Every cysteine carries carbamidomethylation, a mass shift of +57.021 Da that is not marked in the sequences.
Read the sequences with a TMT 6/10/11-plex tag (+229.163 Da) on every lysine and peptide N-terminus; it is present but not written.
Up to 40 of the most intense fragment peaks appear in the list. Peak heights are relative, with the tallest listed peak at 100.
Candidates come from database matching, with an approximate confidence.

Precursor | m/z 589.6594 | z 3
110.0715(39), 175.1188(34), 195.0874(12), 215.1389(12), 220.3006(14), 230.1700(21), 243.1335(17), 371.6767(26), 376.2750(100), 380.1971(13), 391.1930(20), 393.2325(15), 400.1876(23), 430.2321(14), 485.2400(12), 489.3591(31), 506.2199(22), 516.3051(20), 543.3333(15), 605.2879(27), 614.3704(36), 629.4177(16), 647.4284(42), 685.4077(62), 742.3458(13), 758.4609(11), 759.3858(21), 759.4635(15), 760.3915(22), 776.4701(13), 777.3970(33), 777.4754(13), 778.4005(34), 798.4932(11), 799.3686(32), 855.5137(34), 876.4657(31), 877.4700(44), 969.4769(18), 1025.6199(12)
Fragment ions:
  110.07 H immonium
  175.12 y1+
  195.09 internal-GH
  230.17 intact tag
  371.68 y6++
  391.19 y3+
  400.19 y7++
  485.24 y9++
  506.22 y4+
  543.33 b3+
  605.29 y5+
  614.37 b4+
  685.41 b5+
  742.35 y6+
  798.49 b6+
  799.37 y7+
  855.51 b7+
  969.48 y9+
  1025.62 b9+
Possible peptides:
1. ELAAALGLGHVDTDR (0.99)
Elemental formula: C73[13C]4H128N21[15N]O25 | Calculated mass: 1765.9526 Da | Share of listed intensity explained: 47% | Bonds covered: 11 of 14 | Taxon: Oceanidesulfovibrio marinus
Probable co-eluting peptide: YPEGTVLEGTIK (3+), giving y1+ 376.28, y2+ 489.36, y4+ 647.43, y5+ 776.47, b5+ 777.40, b6+ 876.47

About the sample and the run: This sample is of Oceanidesulfovibrio marinus origin. Experimental condition: run type: fraction series; strain: CS1; material: cells. Enzyme: trypsin. Instrument: Q Exactive Plus; fragmentation: HCD.